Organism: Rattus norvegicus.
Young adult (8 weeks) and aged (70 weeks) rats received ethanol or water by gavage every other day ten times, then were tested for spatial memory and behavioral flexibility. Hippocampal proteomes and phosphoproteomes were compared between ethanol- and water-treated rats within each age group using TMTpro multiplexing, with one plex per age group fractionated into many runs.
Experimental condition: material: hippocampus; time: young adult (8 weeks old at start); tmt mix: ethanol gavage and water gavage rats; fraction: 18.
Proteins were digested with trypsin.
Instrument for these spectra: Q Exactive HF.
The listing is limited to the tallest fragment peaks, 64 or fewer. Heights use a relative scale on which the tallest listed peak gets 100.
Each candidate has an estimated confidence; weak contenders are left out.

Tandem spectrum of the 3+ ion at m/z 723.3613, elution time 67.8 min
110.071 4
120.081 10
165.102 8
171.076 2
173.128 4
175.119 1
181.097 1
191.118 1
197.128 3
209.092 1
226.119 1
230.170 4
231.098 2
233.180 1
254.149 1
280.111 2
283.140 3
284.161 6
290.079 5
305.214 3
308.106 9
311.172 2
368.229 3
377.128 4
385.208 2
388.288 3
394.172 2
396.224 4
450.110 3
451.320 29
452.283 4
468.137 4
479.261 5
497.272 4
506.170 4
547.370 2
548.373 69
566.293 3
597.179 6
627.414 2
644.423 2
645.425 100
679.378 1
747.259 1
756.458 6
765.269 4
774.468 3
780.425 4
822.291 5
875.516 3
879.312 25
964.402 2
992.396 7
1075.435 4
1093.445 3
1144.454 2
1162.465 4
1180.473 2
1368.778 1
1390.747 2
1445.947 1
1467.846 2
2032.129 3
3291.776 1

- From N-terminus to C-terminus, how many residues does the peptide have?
  17 residues long.

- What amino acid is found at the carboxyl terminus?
  Residue: lysine (K).

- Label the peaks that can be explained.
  {"451.32": "y1 +K[TMTpro]", "548.37": "y2 +P", "645.43": "y3 +P", "774.47": "y4 +E", "875.52": "y5 +T", "308.11": "b2 +FC[Carbamidomethyl]", "468.14": "b3 +C[Carbamidomethyl]", "597.18": "b4 +E", "765.27": "b6 +PA", "822.29": "b7 +G", "879.31": "b8 +G", "992.40": "b9 +L", "1093.45": "b10 +T", "1180.47": "b11 +S", "627.41": "y3-18", "756.46": "y4-18", "747.26": "b6-18", "1075.44": "b10-18", "1162.47": "b11-18", "280.11": "a2", "964.40": "a9", "226.12": "internal PAG", "231.10": "internal TE", "283.14": "internal PAGG", "290.08": "internal C[Carbamidomethyl]E", "396.22": "internal PAGGL", "450.11": "internal C[Carbamidomethyl]C[Carbamidomethyl]E", "497.27": "internal PAGGLT", "120.08": "imm(F)", "305.21": "intact tag"}

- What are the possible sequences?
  {"FC[Carbamidomethyl]C[Carbamidomethyl]EPAGGLTSLTEPPK[TMTpro]": 0.99}